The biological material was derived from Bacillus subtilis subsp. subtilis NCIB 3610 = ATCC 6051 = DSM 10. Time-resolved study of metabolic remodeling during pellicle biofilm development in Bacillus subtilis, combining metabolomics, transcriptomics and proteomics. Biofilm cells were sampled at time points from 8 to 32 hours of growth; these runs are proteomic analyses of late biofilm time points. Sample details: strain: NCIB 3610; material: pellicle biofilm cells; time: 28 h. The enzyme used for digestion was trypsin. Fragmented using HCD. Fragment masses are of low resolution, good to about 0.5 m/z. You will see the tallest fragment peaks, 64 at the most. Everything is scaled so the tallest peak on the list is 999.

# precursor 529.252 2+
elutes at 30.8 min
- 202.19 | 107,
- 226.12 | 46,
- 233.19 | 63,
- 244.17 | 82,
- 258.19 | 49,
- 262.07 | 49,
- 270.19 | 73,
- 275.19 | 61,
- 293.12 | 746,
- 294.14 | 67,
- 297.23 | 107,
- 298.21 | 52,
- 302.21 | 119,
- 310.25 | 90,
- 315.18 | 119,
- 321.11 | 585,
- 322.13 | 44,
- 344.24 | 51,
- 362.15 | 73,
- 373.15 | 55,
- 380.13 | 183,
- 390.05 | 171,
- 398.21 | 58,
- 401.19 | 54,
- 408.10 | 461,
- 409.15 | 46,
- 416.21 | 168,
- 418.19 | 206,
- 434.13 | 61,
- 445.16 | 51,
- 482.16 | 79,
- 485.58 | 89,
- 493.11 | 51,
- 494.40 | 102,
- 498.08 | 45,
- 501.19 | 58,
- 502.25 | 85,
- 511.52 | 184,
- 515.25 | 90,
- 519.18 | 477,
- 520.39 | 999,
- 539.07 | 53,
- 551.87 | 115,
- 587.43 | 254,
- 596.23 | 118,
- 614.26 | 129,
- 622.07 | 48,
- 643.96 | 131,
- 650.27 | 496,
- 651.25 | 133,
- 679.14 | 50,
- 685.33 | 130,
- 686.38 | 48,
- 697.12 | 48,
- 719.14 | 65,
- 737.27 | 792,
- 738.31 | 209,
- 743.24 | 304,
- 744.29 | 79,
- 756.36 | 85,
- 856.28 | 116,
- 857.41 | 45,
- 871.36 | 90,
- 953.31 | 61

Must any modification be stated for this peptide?
No.

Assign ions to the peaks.
202.19  b2
293.12  y2-NH3
297.23  b3-H2O
310.25  y2
315.18  b3
408.10  y3-NH3
409.15  y3-NH3 iso1
445.16  b4-NH3
482.16  y4
520.39  precursor-H2O++
596.23  y5
743.24  y6
744.29  y6 iso1
856.28  y7
857.41  y7 iso1

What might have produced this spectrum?
NSIFNGDKY
Chance of being right: 98%
Close rivals: none

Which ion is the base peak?
The signal at m/z 520.39 is annotated precursor-H2O++: the whole peptide after loss of water.

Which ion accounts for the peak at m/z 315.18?
Peak m/z 315.18 -> b3: the first 3 residues (NSI), charge 1+.

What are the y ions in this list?
y2, y4, y5, y6 and y7.